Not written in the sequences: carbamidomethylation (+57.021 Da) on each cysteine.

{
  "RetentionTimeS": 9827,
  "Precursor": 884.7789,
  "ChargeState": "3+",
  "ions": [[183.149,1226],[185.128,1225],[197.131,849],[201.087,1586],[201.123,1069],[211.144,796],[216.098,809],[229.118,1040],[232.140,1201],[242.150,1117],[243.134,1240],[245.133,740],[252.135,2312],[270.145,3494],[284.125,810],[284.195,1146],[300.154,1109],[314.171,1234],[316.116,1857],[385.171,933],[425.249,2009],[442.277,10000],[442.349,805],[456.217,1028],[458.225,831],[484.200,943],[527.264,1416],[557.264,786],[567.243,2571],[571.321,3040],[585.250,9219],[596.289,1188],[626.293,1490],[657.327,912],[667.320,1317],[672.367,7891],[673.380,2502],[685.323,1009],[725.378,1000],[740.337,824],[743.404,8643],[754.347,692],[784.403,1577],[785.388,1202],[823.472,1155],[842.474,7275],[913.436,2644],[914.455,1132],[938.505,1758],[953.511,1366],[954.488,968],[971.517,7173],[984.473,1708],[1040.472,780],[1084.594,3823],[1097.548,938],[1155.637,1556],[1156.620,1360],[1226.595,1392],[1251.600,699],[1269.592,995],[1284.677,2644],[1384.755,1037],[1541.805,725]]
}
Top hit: AEDPATPATWASAVEALEVATEPLGR
Estimated confidence: 99%
Other possibilities: none close
Precursor error: +2.6 ppm; Cleavages seen: 17 of 25; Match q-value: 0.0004; Source protein: oligopeptidase A (prlC, Q1LP49); Stretches of unproven order: A1-E2, P4-A5, P7-W10, S12-A13, P23-L24, G25-R26
Ions assigned:
442.277	y(4)
585.250	b(6)
743.404	y(7)
672.367	y(6)
842.474	y(8)
971.517	y(9)
1084.594	y(10)
270.145	PAT internal
571.321	y(5)
1284.677	y(12)
567.243	b(6)-H2O
252.135	PAT-H2O internal
425.249	y(4)-NH3
316.116	b(3)
201.087	b(2)
1155.637	y(11)
527.264	PATWA internal
953.511	y(9)-H2O
243.134	LE internal
314.171	EAL internal
183.149	PL-CO internal
185.128	AL internal
232.140	y(2)
300.154	AVE internal
201.123	VE-CO internal
229.118	VE internal
1269.592	b(13)
954.488	y(9)-NH3
484.200	b(5)
385.171	DPAT internal
284.125	DPA internal
211.144	PL internal
1040.472	b(10)
1541.805	y(15)

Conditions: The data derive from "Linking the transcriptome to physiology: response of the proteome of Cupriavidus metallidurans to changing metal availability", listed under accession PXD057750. Taxon: Cupriavidus metallidurans CH34. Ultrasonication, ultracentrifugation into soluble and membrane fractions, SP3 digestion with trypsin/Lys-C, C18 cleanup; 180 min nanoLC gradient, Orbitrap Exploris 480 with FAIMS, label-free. Sample details: medium: Tris-buffered mineral salt medium with sodium gluconate. The digest was prepared with trypsin. Spectra from Orbitrap Exploris 480, fragmentation method HCD.